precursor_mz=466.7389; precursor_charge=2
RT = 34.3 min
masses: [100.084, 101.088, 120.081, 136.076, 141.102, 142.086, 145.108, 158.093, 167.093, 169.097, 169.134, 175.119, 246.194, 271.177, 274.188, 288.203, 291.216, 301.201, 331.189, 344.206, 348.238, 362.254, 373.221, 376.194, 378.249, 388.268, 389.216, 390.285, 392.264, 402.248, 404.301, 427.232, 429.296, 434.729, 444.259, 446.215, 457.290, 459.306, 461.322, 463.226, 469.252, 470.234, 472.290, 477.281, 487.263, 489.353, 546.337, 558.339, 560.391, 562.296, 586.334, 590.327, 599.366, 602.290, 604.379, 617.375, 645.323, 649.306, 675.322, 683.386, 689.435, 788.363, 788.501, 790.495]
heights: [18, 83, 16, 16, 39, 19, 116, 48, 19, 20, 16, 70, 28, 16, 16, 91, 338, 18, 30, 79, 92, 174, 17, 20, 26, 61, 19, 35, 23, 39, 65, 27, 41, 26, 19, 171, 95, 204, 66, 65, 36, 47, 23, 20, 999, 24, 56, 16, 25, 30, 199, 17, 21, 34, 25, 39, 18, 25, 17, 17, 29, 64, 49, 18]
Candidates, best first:
- [iTRAQ4plex]-WDPASGR, 90%
Modifications: an iTRAQ 4-plex tag on the N-terminus
Elemental formula: C38[13C]3H61N12[15N]O12
Calculated mass: 931.4634 Da
Precursor mass error: -0.1 ppm
Share of listed intensity explained: 37%
Bonds covered: 3 of 6
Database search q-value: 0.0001
Organism: Homo sapiens
Residues whose order the peaks leave open: P3-G6
Ions assigned: {"145.11": "intact tag", "158.09": "y1-NH3", "175.12": "y1", "331.19": "b1", "446.22": "b2", "469.25": "y5-H2O", "470.23": "y5-NH3", "487.26": "y5", "602.29": "y6"}

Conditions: Organism: Homo sapiens. Recorded for this sample: material: brain vessel tissue; groups in itraq mix: control and three intracranial aneurysm subgroups (pooled). Digestion of the proteins employed trypsin. Fragmentation: HCD; instrument: LTQ Orbitrap.